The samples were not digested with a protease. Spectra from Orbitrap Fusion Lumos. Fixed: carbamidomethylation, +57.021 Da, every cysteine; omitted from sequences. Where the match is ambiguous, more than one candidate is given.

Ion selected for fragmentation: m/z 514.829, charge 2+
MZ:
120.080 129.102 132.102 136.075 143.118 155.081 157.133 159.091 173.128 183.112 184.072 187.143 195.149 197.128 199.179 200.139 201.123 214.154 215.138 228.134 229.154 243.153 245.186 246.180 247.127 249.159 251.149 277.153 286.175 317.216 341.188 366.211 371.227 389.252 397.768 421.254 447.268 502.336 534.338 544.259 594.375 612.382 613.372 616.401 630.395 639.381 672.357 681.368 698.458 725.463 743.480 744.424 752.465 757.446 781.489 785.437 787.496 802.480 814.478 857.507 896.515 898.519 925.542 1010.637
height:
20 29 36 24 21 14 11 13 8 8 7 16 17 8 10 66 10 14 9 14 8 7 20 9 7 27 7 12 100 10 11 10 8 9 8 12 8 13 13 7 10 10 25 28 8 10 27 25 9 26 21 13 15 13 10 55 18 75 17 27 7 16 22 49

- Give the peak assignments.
  y1 +L	132.102
y3 +PG	286.175
b5	630.395
b6 +I	743.480
b5-H2O	612.382
b5-NH3	613.372
b6-H2O	725.463
a2	214.154
LKF internal	389.252
LLKF internal	502.336
immonium F	120.080

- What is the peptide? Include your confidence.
  1. QLLKFIPGL, confident

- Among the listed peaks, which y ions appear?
  y1 and y3.

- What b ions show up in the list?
  b5 and b6.

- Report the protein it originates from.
  Cytohesin-interacting protein (CYTIP, O60759, Homo sapiens), residues 340 to 348.

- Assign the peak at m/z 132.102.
  The peak at m/z 132.102 is the ion y1, which here means the last residue (L), charge 1+.